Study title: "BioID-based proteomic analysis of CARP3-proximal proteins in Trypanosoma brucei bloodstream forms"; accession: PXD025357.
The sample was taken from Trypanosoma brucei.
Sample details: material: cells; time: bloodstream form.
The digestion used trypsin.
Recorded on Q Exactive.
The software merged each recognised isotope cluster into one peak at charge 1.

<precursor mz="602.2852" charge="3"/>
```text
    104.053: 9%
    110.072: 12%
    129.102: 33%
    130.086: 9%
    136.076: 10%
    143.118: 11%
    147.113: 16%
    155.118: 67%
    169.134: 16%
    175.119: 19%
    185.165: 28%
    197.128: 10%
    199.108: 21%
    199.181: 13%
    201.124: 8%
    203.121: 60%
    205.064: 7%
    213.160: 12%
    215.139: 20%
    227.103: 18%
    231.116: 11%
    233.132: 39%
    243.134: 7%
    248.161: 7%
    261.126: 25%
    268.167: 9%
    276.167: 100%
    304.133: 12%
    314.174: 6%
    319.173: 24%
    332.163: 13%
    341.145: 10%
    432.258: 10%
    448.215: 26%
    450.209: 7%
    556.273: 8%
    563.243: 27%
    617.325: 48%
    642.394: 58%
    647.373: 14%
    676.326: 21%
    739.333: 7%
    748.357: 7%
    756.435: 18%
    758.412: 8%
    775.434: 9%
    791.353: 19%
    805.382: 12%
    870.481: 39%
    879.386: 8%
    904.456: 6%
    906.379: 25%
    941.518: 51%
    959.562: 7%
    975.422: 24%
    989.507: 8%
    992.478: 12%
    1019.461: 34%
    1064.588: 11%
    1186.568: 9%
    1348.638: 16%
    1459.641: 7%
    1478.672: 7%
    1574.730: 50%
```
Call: VMPENSKLDDLDGDTR - 99%
Formula: C73H121N21O30S | Mass error: +1.6 ppm | Share of listed intensity explained: 34% | Backbone bonds with an ion: 10 of 15 | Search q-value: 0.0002 | From protein: Nuclear migration protein nudC (Tb07.5F10.150, Q57UQ9) | Species: Trypanosoma brucei | Observed mass: 1803.834 Da | Order taken from the database: V1-M2, P3-E4, N5-K7, G13-D14
Matched peaks:
```text
    104.053: 9% "immonium M"
    110.072: 12% "none"
    129.102: 33% "none"
    130.086: 9% "none"
    136.076: 10% "none"
    143.118: 11% "none"
    147.113: 16% "none"
    155.118: 67% "none"
    169.134: 16% "none"
    175.119: 19% "y1"
    185.165: 28% "none"
    197.128: 10% "none"
    199.108: 21% "none"
    199.181: 13% "none"
    201.124: 8% "none"
    203.121: 60% "a2"
    205.064: 7% "none"
    213.160: 12% "none"
    215.139: 20% "none"
    227.103: 18% "none"
    231.116: 11% "b2"
    233.132: 39% "none"
    243.134: 7% "none"
    248.161: 7% "none"
    261.126: 25% "none"
    268.167: 9% "none"
    276.167: 100% "y2"
    304.133: 12% "none"
    314.174: 6% "none"
    319.173: 24% "none"
    332.163: 13% "none"
    341.145: 10% "int PEN"
    432.258: 10% "none"
    448.215: 26% "y4"
    450.209: 7% "none"
    556.273: 8% "int PENSK"
    563.243: 27% "y5"
    617.325: 48% "none"
    642.394: 58% "none"
    647.373: 14% "none"
    676.326: 21% "y6"
    739.333: 7% "none"
    748.357: 7% "none"
    756.435: 18% "none"
    758.412: 8% "none"
    775.434: 9% "none"
    791.353: 19% "y7"
    805.382: 12% "none"
    870.481: 39% "none"
    879.386: 8% "none"
    904.456: 6% "none"
    906.379: 25% "y8"
    941.518: 51% "none"
    959.562: 7% "none"
    975.422: 24% "none"
    989.507: 8% "none"
    992.478: 12% "none"
    1019.461: 34% "y9"
    1064.588: 11% "none"
    1186.568: 9% "none"
    1348.638: 16% "y12"
    1459.641: 7% "none"
    1478.672: 7% "none"
    1574.730: 50% "y14"
```